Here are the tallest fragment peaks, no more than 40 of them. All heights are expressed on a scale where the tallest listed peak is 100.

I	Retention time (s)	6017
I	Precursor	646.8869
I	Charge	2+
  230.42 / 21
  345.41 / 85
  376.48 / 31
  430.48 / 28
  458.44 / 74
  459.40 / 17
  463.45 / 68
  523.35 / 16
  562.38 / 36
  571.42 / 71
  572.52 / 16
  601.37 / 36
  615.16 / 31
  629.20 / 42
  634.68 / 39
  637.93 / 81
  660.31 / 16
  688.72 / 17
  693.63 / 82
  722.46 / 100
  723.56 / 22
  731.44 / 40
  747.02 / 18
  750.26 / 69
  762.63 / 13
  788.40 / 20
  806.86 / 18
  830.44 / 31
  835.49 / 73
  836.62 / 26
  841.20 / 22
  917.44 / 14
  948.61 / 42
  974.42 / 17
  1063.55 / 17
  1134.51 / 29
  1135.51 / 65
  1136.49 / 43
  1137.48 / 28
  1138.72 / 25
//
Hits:
- [TMT6plex]-DIIC[Carbamidomethyl]VSK[TMT6plex] (0.99)
Modified residues: a TMT 6/10/11-plex tag on the N-terminus, carbamidomethylation on C4 and a TMT 6/10/11-plex tag on K7 | Formula: C51[13C]8H103N11[15N]2O16S | Precursor error: +1.3 ppm | Explained intensity: 50% | Protein's organism: Mus musculus | Precursor neutral mass: 1291.759 Da | Order taken from the database: none
Fragment annotation: 722.46 y4; 637.93 p-18^2+; 458.44 b2; 835.49 y5; 571.42 b3; 463.45 y2; 948.61 y6; 731.44 b4; 562.38 y3; 376.48 y1; 830.44 b5; 430.48 a2; 836.62 y5 isotope; 723.56 y4 isotope; 459.40 b2 isotope; 572.52 b3 isotope; 917.44 b6

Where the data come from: The specimen is from Mus musculus. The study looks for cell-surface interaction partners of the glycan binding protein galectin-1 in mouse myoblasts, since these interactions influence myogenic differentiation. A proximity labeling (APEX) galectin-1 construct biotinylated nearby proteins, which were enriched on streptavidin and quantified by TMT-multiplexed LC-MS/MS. The sample: strain: C2C12; material: myoblast cells; treatment: APEX-galectin-1 proximity labeling; extract: streptavidin enrichment of biotinylated proteins. Enzymatic digestion was performed using trypsin. Note that the data were acquired on Orbitrap Fusion with CID fragmentation. Fragment m/z values are accurate only to about 0.5.